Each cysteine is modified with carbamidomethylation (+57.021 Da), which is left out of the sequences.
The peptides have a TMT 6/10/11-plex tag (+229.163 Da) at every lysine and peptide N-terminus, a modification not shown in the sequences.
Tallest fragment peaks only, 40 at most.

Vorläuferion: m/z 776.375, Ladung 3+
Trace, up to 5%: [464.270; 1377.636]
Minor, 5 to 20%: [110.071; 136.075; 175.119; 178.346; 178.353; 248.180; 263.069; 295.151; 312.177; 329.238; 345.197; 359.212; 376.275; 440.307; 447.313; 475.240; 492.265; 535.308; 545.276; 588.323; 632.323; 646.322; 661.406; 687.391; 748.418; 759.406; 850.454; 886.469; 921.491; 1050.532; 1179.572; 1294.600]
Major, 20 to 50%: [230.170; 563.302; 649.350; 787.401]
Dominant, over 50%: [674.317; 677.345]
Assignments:
ion	m/z
y1	175.119
y2	312.177
y3	475.240
y4	588.323
y5	687.391
y6	850.454
y7	921.491
y8	1050.532
y9	1179.572
y10	1294.600
b1	359.212
b3	545.276
b4	674.317
b5	787.401
b6	886.469
y2-NH3	295.151
y11-CH4SO	1377.636
a4	646.322
a5	759.406
internal-M[Oxidation]D	263.069
imm. H	110.071
imm. Y	136.075
cleaved tag	230.170
Putative peptide: EGEELVM[Oxidation]DEEAYVLYHR
Reliability: confident
Chemical formula: C99[13C]4H156N23[15N]O35S
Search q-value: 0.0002
Residues whose order the peaks leave open: G2-E3

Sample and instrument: Organisms in this study: Homo sapiens and Mus musculus. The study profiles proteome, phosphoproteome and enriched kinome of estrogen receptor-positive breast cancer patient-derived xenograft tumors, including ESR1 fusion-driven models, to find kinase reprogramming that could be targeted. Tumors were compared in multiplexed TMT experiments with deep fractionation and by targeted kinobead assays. Experimental condition: material: patient-derived xenograft tumor; clinical group: ER-positive breast cancer; fraction: 04. The digesting enzyme was trypsin. Tandem mass spectra were obtained on LTQ Orbitrap by means of HCD fragmentation.